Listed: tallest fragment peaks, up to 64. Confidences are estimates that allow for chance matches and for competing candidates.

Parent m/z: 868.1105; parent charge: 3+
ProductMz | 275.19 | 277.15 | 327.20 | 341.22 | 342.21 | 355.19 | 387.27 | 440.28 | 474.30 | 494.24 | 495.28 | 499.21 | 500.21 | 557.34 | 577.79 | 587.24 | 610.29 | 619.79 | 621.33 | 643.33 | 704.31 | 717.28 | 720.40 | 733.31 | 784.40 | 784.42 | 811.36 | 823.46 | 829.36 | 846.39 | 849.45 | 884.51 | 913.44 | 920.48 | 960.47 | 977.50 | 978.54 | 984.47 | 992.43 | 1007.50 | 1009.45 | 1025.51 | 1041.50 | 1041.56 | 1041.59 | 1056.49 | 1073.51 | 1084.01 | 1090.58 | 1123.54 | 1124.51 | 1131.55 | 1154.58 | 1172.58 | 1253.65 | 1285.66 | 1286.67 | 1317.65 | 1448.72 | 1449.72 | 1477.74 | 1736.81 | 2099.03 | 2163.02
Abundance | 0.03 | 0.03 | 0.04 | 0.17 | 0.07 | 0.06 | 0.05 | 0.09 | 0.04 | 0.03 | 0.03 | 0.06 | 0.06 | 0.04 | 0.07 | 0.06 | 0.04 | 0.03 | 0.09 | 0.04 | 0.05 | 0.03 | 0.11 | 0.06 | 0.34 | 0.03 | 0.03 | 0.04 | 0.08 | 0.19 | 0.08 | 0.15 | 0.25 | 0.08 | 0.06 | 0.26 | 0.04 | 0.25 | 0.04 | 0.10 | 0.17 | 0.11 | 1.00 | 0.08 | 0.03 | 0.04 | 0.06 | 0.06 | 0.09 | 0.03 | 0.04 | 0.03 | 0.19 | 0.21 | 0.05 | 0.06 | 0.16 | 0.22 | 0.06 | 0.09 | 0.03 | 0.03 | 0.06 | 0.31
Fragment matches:
m/z 387.27: y3
m/z 474.30: y4
m/z 621.33: y5
m/z 784.40: y6
m/z 913.44: y7
m/z 984.47: y8
m/z 1041.50: y9
m/z 1154.58: y10
m/z 577.79: y10(2+)
m/z 1317.65: y11
m/z 2163.02: y19
m/z 1131.55: y20(2+)
m/z 341.22: b3
m/z 440.28: b4
m/z 823.46: b8
m/z 1025.51: b10
m/z 1172.58: b11
m/z 1285.66: b12
m/z 1448.72: b13
m/z 720.40: y6-CH4SO
m/z 977.50: y9-CH4SO
m/z 1090.58: y10-CH4SO
m/z 1253.65: y11-CH4SO
m/z 2099.03: y19-CH4SO
m/z 1073.51: y19-NH3(2+)
m/z 920.48: b9-H2O
m/z 1007.50: b10-H2O
m/z 277.15: int LY
m/z 327.20: int VQV
m/z 499.21: int PANTD
m/z 1449.72: b13 isotope
Leading candidate: LVQVPANTDSFLYLGAEYM(ox)SIVR - 99%
Modified residues: oxidation on M19; Theoretical neutral mass: 2601.3149 Da; Mass error: -2.0 ppm; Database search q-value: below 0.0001; Protein: Serotransferrin (tfa, A0A8D0AFZ3); Protein positions: 307-329; Measured neutral mass: 2601.310 Da

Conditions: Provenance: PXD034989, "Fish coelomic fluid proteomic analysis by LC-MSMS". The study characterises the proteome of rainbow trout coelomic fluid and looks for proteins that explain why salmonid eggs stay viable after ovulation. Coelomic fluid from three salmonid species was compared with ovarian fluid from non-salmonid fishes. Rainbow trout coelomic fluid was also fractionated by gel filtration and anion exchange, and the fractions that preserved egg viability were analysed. Proteolysis: trypsin. What were the spectra measured on? timsTOF Pro.